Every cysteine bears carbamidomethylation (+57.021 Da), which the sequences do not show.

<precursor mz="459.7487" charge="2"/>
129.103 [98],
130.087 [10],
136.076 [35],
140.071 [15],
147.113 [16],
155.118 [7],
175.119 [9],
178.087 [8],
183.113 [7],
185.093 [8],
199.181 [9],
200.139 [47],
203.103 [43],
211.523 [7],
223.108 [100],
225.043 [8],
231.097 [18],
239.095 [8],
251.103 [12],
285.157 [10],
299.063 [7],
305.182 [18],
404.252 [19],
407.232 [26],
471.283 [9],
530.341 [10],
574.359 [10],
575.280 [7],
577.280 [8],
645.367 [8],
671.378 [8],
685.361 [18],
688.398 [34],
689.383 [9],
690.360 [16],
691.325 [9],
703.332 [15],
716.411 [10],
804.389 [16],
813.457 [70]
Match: TENGIVGTK (prob. 0.99)
PTMs: none
Elemental formula: C38H67N11O15
Neutral mass: 917.483 Da
Order taken from the database: T1-E2, G4-I5, G7-T8
Labelled peaks: 129.103 -> y(1)-H2O | 130.087 -> y(1)-NH3 | 147.113 -> y(1) | 203.103 -> a(2) | 231.097 -> b(2) | 285.157 -> internal NGI | 305.182 -> y(3) | 404.252 -> y(4) | 574.359 -> y(6) | 671.378 -> y(7)-NH3 | 688.398 -> y(7)

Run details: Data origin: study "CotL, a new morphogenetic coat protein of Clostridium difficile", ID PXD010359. The sample comes from Clostridioides difficile 630. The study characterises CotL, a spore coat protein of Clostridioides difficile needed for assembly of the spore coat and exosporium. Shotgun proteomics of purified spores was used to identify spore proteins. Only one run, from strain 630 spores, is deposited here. Recorded for this sample: strain: 630; material: spores; extract: total spore proteins, urea 8 M. Digestion enzyme: trypsin. Tandem mass spectra were obtained on Q Exactive HF by means of HCD fragmentation.